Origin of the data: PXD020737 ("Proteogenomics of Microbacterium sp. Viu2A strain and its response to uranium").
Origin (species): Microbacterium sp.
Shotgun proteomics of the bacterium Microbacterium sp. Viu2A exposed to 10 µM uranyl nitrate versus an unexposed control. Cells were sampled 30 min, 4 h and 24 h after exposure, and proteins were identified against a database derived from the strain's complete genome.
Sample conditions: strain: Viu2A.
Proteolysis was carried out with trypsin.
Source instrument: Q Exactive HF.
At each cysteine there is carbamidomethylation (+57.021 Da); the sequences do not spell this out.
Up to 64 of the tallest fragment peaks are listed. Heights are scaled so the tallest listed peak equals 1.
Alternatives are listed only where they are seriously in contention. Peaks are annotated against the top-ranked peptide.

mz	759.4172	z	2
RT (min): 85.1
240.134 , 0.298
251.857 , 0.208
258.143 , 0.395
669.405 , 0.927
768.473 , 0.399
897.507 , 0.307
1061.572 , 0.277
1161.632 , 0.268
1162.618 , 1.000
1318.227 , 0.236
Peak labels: 669.405 [y(7)]; 768.473 [y(8) +V]; 897.507 [y(9) +E]; 1161.632 [y(11) +TY]; 258.143 [b(3) +GSI]; 240.134 [b(3)-H2O]
Plausible peptides:
1. GSIVTYEVPGAGVLR 0.90
Elemental formula: C68H112N18O21 | Calculated monoisotopic mass: 1516.8249 Da | Error: -3.4 ppm | Intensity explained: 60% | Bond coverage: 5 of 14